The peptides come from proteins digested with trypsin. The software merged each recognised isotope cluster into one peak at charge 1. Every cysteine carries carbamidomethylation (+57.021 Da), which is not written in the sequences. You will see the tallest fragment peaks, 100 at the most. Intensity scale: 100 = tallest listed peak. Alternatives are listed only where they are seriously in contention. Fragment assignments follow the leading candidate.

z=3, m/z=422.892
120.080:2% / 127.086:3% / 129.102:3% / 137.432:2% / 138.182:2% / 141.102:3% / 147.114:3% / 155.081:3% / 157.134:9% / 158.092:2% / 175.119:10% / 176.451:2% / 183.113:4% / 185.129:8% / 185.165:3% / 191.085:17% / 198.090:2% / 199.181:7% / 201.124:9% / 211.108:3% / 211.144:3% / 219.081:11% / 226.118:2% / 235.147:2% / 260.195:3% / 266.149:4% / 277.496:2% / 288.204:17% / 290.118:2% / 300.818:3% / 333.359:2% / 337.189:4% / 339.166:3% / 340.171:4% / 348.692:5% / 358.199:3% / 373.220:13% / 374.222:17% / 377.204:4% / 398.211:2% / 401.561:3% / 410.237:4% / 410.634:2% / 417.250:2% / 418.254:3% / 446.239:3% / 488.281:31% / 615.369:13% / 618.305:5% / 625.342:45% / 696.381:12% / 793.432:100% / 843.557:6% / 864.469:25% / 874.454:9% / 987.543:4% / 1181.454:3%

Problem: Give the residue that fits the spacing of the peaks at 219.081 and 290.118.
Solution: The difference is 71.037, which corresponds to alanine (A), residue mass 71.037.

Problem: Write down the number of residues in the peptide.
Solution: 12 residues in total.

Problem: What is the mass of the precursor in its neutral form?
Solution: With 1.00728 as the proton mass, (m/z − 1.00728) × 3 = 1265.654 Da.

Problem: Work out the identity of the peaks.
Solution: 175.119: y1+ +R; 288.204: y2+ +L; 417.250: y3+ +E; 488.281: y4+ +A; 625.342: y5+ +H; 696.381: y6+ +A; 348.692: y6++; 793.432: y7+ +P; 864.469: y8+ +A; 219.081: b2+ +M(+15.99)A; 290.118: b3+ +A; 158.092: y1-NH3+; 155.081: b2-CH4SO+; 226.118: b3-CH4SO+; 410.237: b5-CH4SO+; 191.085: a2+; 401.561: precursor-CH4SO+++; 157.134: internal-AL-CO; 185.129: internal-AL

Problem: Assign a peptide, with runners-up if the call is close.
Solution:
* M(+15.99)AALAPAHAELR	high, 99%